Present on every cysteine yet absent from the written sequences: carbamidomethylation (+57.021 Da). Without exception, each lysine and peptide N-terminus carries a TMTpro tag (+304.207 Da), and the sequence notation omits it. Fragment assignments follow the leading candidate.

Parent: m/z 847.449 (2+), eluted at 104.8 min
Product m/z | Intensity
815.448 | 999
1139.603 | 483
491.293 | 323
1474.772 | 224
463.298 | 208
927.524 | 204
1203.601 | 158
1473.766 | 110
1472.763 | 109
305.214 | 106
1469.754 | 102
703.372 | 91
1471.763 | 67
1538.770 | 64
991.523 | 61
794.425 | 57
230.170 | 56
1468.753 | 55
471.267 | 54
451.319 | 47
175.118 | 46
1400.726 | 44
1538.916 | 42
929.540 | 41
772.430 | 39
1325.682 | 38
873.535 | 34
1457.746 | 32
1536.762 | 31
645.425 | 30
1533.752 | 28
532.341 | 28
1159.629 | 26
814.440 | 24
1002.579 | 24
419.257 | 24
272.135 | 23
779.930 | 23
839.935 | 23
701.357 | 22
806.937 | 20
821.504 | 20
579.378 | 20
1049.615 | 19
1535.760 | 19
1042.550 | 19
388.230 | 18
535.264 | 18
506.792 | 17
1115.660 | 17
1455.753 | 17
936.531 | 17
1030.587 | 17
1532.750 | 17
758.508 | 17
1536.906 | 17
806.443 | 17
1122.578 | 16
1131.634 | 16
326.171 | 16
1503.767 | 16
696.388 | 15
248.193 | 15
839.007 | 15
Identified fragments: y1 (175.118) | y2-NH3 (272.135) | tag ion (305.214) | int(PDL) (326.171) | y3 (388.230) | a1 (463.298) | y4-CH4SO (471.267) | b1 (491.293) | y4 (535.264) | y6-CH4SO (701.357) | b3 (703.372) | y7-CH4SO (814.440) | precursor-CH4SO++ (815.448) | y8-CH4SO (927.524) | b5 (929.540) | y8 (991.523) | b6 (1030.587) | y9-CH4SO (1042.550) | a7 (1131.634) | y10-CH4SO (1139.603) | b7 (1159.629) | y10 (1203.601)
Proposed sequence: WPDLLTEM[Oxidation]VNR
Probability: 99%
Mods: oxidation on M8; Theoretical neutral mass: 1692.8830 Da; Share of listed intensity explained: 64%; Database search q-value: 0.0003; Protein's organism: Homo sapiens; Precursor neutral mass: 1692.883 Da; Order not shown by the fragments: P2-D3, V9-N10

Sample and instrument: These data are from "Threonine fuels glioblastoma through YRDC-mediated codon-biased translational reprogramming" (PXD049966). Taxonomy: Homo sapiens. Cell pellets lysed in NP-40 buffer with protease and phosphatase inhibitors; 50 µg protein trypsin-digested, TMTpro labelled, fractionated, and analysed on an Orbitrap Fusion Lumos with MS2 acquisition. Experimental condition: strain: GSC456; material: glioblastoma stem cells; health: glioblastoma; fraction: 04. The proteins had been digested by trypsin. The fragmentation method was HCD, and the measurements were made on Orbitrap Fusion Lumos.